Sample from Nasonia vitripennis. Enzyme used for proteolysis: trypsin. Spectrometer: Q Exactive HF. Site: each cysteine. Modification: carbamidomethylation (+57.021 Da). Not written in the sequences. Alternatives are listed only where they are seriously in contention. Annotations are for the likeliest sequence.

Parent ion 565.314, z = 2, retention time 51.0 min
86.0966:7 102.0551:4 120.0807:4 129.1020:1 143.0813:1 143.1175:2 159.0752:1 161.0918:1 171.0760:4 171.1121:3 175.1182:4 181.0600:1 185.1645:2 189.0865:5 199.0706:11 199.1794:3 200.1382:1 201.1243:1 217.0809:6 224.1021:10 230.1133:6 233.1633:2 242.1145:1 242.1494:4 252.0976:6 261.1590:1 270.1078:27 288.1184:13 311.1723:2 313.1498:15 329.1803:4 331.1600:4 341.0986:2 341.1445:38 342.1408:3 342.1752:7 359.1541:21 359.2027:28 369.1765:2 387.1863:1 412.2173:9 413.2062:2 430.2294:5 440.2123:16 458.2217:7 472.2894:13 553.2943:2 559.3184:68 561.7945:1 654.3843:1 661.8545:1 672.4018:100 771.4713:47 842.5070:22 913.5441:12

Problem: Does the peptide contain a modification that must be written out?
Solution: Nope.

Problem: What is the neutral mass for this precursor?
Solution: Applying (m/z − 1.00728) × 2 yields 1128.613 Da.

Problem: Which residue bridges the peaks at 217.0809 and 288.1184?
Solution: Here the gap is 71.0375, a match for alanine (A) with its residue mass of 71.0371.

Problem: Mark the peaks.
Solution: y1+ +R at 175.12, y3+ +PS at 359.20, y4+ +L at 472.29, y5+ +S at 559.32, y6+ +L at 672.40, y7+ +V at 771.47, y8+ +A at 842.51, y9+ +A at 913.54, b2+ +ES at 217.08, b3+ +A at 288.12, b4+ +A at 359.15, b5+ +V at 458.22, y3-NH3+ at 342.18, b2-H2O+ at 199.07, b3-H2O+ at 270.11, b4-H2O+ at 341.14, b5-H2O+ at 440.21, b6-H2O+ at 553.29, a1+ at 102.06, a2+ at 189.09, a4+ at 331.16, a5+ at 430.23, internal AA at 143.08, internal AV-CO at 143.12, internal SA at 159.08, internal AV at 171.11, internal LS at 201.12, internal SAA at 230.11, internal AAV at 242.15, internal SAAV at 329.18, imm(L/I) at 86.10

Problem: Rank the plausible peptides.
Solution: ESAAVLSLPSR
Confidence: 99%
Runners-up: none